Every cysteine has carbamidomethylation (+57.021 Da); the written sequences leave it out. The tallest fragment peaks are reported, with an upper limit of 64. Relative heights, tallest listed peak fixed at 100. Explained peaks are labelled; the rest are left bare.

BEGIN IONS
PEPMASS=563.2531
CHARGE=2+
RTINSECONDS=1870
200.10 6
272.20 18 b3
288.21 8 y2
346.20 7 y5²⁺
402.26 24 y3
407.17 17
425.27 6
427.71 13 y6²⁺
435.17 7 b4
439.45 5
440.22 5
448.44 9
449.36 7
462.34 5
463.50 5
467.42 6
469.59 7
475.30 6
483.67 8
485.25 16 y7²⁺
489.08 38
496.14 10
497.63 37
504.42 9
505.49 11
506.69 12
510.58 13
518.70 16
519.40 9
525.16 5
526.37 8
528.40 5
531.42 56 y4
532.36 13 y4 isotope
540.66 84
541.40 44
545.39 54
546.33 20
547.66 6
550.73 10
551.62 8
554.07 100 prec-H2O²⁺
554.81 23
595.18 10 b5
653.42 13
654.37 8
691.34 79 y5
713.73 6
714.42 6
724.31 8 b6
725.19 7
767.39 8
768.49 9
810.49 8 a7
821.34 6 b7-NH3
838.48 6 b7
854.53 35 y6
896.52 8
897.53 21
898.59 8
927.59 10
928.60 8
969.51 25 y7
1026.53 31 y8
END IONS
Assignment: VGDYCENRI 0.99
Calculated mass: 1124.4921 Da
Precursor mass error: -0.4 ppm
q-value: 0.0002
Protein: Para-aminobenzoate synthase component II (pabA, A0A0H3K6Q7)
Residues: 189-197
Taxon: Staphylococcus aureus
Neutral mass: 1124.492 Da

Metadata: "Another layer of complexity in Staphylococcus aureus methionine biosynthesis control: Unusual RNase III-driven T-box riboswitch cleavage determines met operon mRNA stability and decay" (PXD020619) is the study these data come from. The material is from Staphylococcus aureus subsp. aureus str. Newman. Sample conditions: strain: Newman; material: cells; medium: chemically defined medium without methionine; treatment: methionine addition after methionine deprivation; dose: 10 mM methionine; time: 60 min after methionine addition; method: Orbitrap Elite, label-free. Enzymatic digestion was performed using trypsin. MS2 fragmentation method: CID. Fragments were measured at unit resolution, so match them within 0.5 m/z.